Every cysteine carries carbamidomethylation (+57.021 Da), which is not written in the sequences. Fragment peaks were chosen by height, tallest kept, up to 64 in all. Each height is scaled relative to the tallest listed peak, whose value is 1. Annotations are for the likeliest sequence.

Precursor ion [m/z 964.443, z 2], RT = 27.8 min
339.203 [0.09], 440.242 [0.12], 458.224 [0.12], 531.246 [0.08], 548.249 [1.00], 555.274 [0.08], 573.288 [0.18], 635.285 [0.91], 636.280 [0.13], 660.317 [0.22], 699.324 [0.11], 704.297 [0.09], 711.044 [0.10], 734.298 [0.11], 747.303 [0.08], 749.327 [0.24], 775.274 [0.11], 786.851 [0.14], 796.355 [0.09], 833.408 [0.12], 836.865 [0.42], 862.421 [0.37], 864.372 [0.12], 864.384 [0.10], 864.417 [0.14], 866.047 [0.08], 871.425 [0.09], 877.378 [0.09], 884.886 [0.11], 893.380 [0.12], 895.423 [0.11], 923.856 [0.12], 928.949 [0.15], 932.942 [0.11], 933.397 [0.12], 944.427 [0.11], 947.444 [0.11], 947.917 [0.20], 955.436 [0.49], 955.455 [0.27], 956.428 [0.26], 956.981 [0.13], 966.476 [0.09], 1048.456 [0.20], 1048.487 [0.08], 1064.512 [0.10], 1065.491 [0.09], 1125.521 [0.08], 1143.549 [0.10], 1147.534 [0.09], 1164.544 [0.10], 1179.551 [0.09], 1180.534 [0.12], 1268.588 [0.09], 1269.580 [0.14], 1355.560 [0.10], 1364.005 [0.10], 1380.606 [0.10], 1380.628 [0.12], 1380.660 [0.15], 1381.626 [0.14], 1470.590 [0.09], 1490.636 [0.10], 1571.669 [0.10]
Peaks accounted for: 548.249 y5 | 635.285 y6 +S | 749.327 y7 +N | 862.421 y8 +L | 1064.512 y10 +TT | 1571.669 y15 | 836.865 y16 2+ +T | 573.288 b6 | 660.317 b7 +S | 864.372 b9 +GM(ox) | 1179.551 b12 +TTL | 1380.628 b14 +NS | 884.886 y17-NH3 2+ | 339.203 b4-H2O | 440.242 b5-H2O | 555.274 b6-H2O | 699.324 b8-H2O | 1048.456 b11-H2O | 955.436 p-H2O 2+ | 1381.626 b14 isotope
Best match: AAITTDSGM(ox)TTLNSPCSGK (prob. 99%)
PTMs: oxidation on M9 | Share of listed intensity explained: 51% | Termini: one end was not made by the enzyme | Order not fixed by the main ion series: A1-I3, T5-D6, G8-M9, P15-K19

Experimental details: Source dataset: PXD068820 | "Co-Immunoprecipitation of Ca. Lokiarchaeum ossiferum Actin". Source organism: Candidatus Lokiarchaeum ossiferum. Recorded for this sample: material: formaldehyde-crosslinked cell lysate; treatment: IgG beads (control); extract: immunoprecipitation, on-bead digest. The proteins underwent trypsin digestion. Instrument for these spectra: timsTOF HT.